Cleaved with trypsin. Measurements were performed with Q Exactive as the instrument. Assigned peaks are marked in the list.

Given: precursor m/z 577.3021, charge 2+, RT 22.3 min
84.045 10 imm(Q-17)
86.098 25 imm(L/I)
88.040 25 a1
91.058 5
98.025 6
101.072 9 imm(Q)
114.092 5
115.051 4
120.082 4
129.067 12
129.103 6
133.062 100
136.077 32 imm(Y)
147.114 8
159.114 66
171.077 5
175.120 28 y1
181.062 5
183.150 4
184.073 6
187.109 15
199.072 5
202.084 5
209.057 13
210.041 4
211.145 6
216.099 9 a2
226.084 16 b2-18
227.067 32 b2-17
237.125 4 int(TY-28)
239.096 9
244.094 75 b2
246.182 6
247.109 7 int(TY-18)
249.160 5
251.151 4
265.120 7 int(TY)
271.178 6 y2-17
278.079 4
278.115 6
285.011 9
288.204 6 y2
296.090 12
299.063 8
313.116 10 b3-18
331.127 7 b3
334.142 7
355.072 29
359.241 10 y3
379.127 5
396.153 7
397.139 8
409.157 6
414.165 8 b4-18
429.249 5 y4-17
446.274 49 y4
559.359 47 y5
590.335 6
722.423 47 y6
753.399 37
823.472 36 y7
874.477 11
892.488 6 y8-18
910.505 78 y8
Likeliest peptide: DQSTYISAIR (0.99)
Formula: C49H80N14O18; Mass error: +10.5 ppm; Explained intensity: 56%; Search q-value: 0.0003; Observed mass: 1152.590 Da